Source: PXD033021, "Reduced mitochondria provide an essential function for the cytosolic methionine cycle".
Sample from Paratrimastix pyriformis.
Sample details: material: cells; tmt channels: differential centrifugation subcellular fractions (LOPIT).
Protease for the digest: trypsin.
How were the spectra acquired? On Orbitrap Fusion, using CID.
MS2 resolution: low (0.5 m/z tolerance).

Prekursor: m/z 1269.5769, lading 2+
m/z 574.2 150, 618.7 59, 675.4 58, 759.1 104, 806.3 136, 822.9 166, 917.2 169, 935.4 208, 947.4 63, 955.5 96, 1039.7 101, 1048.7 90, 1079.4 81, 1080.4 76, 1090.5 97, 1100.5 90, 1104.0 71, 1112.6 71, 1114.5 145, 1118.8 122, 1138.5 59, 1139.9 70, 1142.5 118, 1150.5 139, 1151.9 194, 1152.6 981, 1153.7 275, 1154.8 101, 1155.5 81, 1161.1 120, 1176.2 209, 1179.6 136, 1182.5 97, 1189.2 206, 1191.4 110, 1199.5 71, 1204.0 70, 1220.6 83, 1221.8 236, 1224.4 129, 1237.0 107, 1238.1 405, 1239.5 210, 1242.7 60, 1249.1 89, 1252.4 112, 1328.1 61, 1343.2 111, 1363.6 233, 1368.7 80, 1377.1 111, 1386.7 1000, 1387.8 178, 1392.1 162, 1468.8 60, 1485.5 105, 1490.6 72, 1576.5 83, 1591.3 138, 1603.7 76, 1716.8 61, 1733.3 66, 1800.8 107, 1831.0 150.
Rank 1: [+229.1629]-TDFDSDEIPLQILDDDVDDE
Match confidence: 0.90
Modified residues: a TMT 6/10/11-plex tag on the N-terminus | Share of listed intensity explained: 36% | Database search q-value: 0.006 | Species: Paratrimastix pyriformis
Annotation: y5-18 = 574.2 | y8 = 935.4 | b7 = 1039.7 | y9 = 1048.7 | b8 = 1152.6 | b8 13C = 1153.7 | y12-18 = 1368.7 | y12 = 1386.7 | y12 13C = 1387.8 | b11 = 1490.6 | b12 = 1603.7 | b13 = 1716.8 | y16 = 1831.0